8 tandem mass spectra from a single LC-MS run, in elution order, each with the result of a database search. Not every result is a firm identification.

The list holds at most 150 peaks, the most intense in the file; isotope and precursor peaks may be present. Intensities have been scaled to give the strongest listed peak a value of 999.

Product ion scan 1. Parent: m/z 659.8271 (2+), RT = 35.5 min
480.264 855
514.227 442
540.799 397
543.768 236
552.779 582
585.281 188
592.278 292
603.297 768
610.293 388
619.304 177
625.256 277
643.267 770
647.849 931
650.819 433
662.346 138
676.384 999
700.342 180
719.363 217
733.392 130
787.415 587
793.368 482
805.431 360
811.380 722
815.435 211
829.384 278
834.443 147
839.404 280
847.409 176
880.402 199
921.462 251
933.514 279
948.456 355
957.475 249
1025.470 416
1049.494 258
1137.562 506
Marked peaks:
m/z 676.384: y5
m/z 480.264: y3
m/z 643.267: b5
m/z 787.415: y6-H2O
m/z 514.227: b4
m/z 650.819: parent-H2O 2+
m/z 1025.470: b8
m/z 540.799: y8 2+
m/z 610.293: y9 2+
m/z 805.431: y6
m/z 839.404: b7
m/z 933.514: y7
m/z 625.256: b5-H2O
Match: VDFKEPVWFK, carrying an aluminium ion in place of three protons (+23.958 Da) at an undetermined site (probable, 90%)
Source protein: Chlorophyll a-b binding protein 3, chloroplastic (LHCB3, Q9S7M0); Species: Arabidopsis thaliana

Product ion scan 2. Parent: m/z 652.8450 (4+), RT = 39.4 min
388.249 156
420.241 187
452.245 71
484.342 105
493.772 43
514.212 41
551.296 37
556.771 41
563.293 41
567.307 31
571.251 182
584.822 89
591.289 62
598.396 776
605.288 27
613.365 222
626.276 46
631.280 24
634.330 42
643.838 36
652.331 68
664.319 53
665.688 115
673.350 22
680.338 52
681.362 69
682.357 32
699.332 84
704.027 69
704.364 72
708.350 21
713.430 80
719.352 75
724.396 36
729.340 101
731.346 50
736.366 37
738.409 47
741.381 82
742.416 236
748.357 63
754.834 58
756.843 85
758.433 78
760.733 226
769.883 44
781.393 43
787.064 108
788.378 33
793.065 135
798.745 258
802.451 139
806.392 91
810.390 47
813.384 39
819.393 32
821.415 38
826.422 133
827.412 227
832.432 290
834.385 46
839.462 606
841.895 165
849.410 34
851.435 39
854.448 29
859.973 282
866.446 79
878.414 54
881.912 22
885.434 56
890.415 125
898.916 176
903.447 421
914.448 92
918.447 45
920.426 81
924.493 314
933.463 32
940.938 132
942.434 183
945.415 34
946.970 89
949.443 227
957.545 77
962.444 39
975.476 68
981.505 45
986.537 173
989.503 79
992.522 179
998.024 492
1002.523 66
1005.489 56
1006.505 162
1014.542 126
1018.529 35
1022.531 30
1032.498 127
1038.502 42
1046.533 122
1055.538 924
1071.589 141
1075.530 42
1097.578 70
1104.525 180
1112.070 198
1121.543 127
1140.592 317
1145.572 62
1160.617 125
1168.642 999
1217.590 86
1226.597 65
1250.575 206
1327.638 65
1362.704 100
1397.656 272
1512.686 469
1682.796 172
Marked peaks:
m/z 1168.642: y12
m/z 1055.538: y19 2+
m/z 598.396: y6
m/z 998.024: y18 2+
m/z 1140.592: y21 2+
m/z 924.493: y17 2+
m/z 832.432: y23 3+
m/z 859.973: y16 2+
m/z 798.745: y22 3+
m/z 760.733: y21 3+
m/z 1112.070: y20 2+
m/z 571.251: int PGGPFD
m/z 388.249: y4
m/z 1071.589: y11
m/z 802.451: y15 2+
m/z 826.422: b15 2+
m/z 890.415: b8
m/z 1046.533: y19-H2O 2+
m/z 665.688: y18 3+
m/z 1362.704: y13
m/z 584.822: y12 2+
m/z 713.430: y7
m/z 989.503: y18-NH3 2+
m/z 957.545: y9
m/z 704.364: y19 3+ M+1
m/z 704.027: y19 3+
m/z 738.409: y14 2+
m/z 821.415: b23 3+
m/z 551.296: int DKLH(+57.02)
m/z 673.350: y13-NH3 2+
Match: ITNGLDFEDKLH(+57.02)PGGPFDPLGLAK (likely, 80%); else ITNGLDFEDK(+57.02)LHPGGPFDPLGLAK (unlikely, 10%)

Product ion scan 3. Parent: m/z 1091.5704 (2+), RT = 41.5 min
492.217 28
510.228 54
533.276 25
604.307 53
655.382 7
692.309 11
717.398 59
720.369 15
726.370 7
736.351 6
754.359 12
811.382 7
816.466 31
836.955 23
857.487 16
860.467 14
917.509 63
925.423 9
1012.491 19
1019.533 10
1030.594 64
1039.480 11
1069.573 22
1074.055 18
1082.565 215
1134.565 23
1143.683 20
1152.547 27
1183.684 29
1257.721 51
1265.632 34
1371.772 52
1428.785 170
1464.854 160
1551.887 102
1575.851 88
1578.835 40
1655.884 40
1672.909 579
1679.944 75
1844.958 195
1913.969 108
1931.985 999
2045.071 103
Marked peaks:
m/z 1931.985: y18
m/z 1672.909: y16
m/z 1082.565: parent-H2O 2+
m/z 1844.958: y17
m/z 1428.785: y14
m/z 1913.969: y18-H2O
m/z 2045.071: y19
m/z 1575.851: y15
m/z 1030.594: y10
m/z 917.509: y9
m/z 717.398: y7
m/z 510.228: b4
m/z 604.307: y6
m/z 1371.772: y13
m/z 1257.721: y12
m/z 1655.884: y16-NH3
m/z 1578.835: b14
m/z 1265.632: b11
m/z 816.466: y8
m/z 492.217: b4-H2O
m/z 1152.547: b10
m/z 533.276: y5
m/z 836.955: y16 2+
m/z 1143.683: y11
m/z 754.359: b6
m/z 925.423: b8
m/z 811.382: b7
m/z 736.351: b6-H2O
Match: HLSD(+57.02)PFGNNLLTVIAGTAER (probable, 90%)
Mods: carbamidomethylation on D4

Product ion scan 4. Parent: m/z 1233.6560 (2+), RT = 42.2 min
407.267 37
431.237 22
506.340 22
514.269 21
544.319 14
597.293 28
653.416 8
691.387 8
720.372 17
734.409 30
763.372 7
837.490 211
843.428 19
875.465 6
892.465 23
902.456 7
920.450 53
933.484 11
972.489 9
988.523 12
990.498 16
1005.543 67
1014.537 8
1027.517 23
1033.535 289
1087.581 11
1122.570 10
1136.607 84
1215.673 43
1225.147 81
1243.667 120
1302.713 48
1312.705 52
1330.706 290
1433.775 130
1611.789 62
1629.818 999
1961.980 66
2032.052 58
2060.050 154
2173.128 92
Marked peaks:
m/z 1629.818: b15
m/z 1330.706: b12
m/z 1033.535: b9
m/z 837.490: y7
m/z 2060.050: b19
m/z 1433.775: y13
m/z 1243.667: b11
m/z 2173.128: b20
m/z 1136.607: y10
m/z 1225.147: parent-NH3 2+
m/z 1005.543: a9
m/z 2032.052: a19
m/z 920.450: b8
m/z 1312.705: b12-H2O
m/z 1302.713: a12
m/z 1215.673: a11
m/z 407.267: y3
m/z 597.293: int PLSPSD
m/z 506.340: y4
m/z 514.269: b4
m/z 544.319: int PSFVL
m/z 691.387: int PSFVLF
Match: REVEVGSYLPLSPSDPSFVLFK (probable, 90%)
Mods: none; Source protein: PsbP domain-containing protein 6, chloroplastic (PPD6, Q9LXX5); Species: Arabidopsis thaliana; Termini: one end was not made by the enzyme

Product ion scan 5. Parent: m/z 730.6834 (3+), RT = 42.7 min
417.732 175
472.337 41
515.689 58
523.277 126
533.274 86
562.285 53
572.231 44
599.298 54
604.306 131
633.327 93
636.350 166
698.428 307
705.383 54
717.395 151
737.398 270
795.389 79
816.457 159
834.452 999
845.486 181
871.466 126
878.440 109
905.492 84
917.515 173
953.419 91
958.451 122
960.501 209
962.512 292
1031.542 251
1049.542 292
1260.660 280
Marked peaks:
m/z 834.452: y7
m/z 962.512: y9
m/z 1049.542: y10
m/z 737.398: y6
m/z 1031.542: y10-H2O
m/z 417.732: y7 2+
m/z 636.350: y5
m/z 953.419: b9
m/z 905.492: y8
Match: VTSFAM(+15.99)GGWWSGAPTLSFNR as its M+2 isotope (likely, 65%); else VTSFAMGGW(+15.99)WSGAPTLSFNR as its M+2 isotope (unlikely, 20%)

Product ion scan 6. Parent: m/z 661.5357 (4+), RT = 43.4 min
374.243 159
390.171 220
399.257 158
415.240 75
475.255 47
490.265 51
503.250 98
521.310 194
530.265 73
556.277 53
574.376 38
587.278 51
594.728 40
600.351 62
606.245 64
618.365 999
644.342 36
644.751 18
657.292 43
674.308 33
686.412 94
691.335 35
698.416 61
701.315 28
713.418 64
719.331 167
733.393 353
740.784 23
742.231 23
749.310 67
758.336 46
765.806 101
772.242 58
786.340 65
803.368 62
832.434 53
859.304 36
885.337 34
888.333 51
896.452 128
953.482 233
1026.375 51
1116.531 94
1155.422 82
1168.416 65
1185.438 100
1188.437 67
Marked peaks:
m/z 618.365: y6
m/z 733.393: y7
m/z 953.482: y9
m/z 390.171: int PEY
m/z 521.310: y5
m/z 374.243: y4
m/z 896.452: y8
m/z 1185.438: b10
m/z 503.250: int IPEY
m/z 1116.531: y10
m/z 415.240: int PFGL
m/z 1168.416: b10-NH3
m/z 772.242: b6
m/z 885.337: b7
Match: SEIPEYLNGEVAGDYGYDPFGLGK and an iron(III) ion in place of three protons (+52.911 Da), position not fixed by the fragments (possible, 40%)

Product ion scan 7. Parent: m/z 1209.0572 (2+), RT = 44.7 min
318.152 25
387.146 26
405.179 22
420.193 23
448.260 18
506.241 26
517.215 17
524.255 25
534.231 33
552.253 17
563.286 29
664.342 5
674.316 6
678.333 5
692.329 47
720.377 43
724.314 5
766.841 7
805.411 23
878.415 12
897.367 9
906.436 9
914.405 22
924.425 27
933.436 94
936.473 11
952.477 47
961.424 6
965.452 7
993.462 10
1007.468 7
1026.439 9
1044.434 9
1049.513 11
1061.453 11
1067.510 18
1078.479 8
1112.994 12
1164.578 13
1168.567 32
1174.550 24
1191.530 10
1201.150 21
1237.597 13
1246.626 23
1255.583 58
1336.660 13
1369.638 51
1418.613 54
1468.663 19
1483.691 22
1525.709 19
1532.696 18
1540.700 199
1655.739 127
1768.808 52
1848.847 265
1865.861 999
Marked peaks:
m/z 1865.861: y16
m/z 1848.847: y16-NH3
m/z 1540.700: y13
m/z 1655.739: y14
m/z 933.436: y16 2+
m/z 1255.583: y10
m/z 1768.808: y15
m/z 1369.638: y11
m/z 692.329: y5
m/z 952.477: y7
m/z 534.231: b5-H2O
m/z 1168.567: y9
m/z 563.286: y4
m/z 924.425: y16-H2O 2+
m/z 524.255: a5
m/z 318.152: b3
m/z 805.411: y6
m/z 1483.691: y12
m/z 405.179: b4
m/z 1067.510: y8
m/z 448.260: y3
m/z 552.253: b5
m/z 1237.597: y10-H2O
m/z 1049.513: y8-H2O
m/z 674.316: y5-H2O
Match: GLM(+15.99)SFPLDGNNSTDFIEDW(+15.99)VK (likely, 75%)

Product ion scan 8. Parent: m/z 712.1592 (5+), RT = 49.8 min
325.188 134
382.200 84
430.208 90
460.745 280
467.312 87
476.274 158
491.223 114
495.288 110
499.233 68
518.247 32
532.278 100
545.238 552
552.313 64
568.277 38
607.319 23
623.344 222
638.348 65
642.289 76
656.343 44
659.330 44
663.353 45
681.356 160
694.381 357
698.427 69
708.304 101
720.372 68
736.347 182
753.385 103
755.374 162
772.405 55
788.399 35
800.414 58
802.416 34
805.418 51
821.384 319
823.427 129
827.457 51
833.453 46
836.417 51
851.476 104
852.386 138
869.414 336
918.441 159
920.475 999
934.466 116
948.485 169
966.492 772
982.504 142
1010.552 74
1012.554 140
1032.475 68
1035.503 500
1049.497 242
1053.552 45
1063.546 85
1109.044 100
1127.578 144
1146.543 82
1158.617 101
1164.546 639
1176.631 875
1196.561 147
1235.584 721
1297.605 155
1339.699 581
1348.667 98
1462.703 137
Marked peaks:
m/z 920.475: y8
m/z 1176.631: b13
m/z 966.492: b11
m/z 1235.584: y11
m/z 1164.546: y10
m/z 1339.699: b14
m/z 545.238: int PGGAFD
m/z 1035.503: y9
m/z 694.381: y6
m/z 460.745: y8 2+
m/z 623.344: y5
m/z 948.485: b11-H2O
m/z 681.356: b8
m/z 476.274: y4
m/z 1462.703: y13
m/z 325.188: int PLN
m/z 823.427: y7
m/z 495.288: b6
m/z 851.476: b10
m/z 1158.617: b13-H2O
m/z 1109.044: y21 2+
m/z 1348.667: y12
m/z 430.208: int PGGAF
m/z 1063.546: b12
m/z 1146.543: y10-H2O
m/z 720.372: b9-H2O
m/z 638.348: int PLNLAE
m/z 552.313: b7
m/z 805.418: y7-H2O
m/z 833.453: b10-H2O
m/z 663.353: b8-H2O
m/z 788.399: y14 2+
m/z 518.247: y9 2+
Match: IGGGPLGEGLDPLYPGGAFDPLNLAEDPEAFSELK as its M+1 isotope (confident, 99%)
Mods: none

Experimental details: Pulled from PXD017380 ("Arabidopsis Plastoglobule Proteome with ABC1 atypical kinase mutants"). Sample: Arabidopsis thaliana. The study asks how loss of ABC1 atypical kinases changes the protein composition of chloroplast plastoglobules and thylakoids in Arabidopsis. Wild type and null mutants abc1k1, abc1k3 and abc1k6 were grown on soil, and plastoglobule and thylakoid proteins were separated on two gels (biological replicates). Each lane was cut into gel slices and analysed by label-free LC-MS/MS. Thylakoids pelleted from leaf homogenate; plastoglobules released by sonication and floated on sucrose, lyophilized; SDS-PAGE, lanes cut into 7 or 9 slices, in-gel trypsin digestion; label-free nano-LC-MS/MS on Q Exactive. Conditions of this sample: strain: Col-0; time: 2.5 weeks growth; medium: soil, 16 hour photoperiod. Protein cleavage by trypsin. These spectra were measured on Q Exactive.